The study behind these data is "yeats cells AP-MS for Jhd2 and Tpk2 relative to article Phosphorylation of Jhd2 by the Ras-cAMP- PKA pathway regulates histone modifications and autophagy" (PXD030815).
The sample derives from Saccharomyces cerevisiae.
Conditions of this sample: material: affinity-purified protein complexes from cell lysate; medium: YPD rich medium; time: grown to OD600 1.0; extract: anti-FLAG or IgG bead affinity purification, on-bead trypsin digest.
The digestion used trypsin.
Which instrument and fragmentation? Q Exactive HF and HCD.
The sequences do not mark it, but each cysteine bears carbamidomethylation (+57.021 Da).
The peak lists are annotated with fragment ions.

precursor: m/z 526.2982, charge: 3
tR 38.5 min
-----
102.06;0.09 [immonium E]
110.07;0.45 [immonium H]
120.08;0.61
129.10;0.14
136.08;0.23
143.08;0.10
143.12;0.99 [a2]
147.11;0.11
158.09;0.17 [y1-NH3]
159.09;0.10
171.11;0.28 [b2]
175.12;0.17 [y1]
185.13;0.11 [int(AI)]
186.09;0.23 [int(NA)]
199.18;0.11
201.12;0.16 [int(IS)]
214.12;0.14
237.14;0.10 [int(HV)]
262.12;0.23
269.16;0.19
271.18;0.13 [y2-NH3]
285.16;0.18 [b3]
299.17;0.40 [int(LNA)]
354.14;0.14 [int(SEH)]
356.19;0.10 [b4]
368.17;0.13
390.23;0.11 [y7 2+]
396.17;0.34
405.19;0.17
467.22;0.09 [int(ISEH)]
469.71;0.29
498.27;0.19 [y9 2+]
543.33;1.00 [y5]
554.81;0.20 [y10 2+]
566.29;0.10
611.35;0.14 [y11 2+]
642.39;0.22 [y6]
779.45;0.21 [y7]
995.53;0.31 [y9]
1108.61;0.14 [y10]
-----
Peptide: GLNAIISEHVPSAIR, 0.99
Matched intensity: 68%; Cleavages seen: 9 of 14; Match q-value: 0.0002; Protein match: Flap endonuclease 1 (RAD27, P26793); Position in protein: 5-19; Protein's organism: Saccharomyces cerevisiae; Observed mass: 1575.873 Da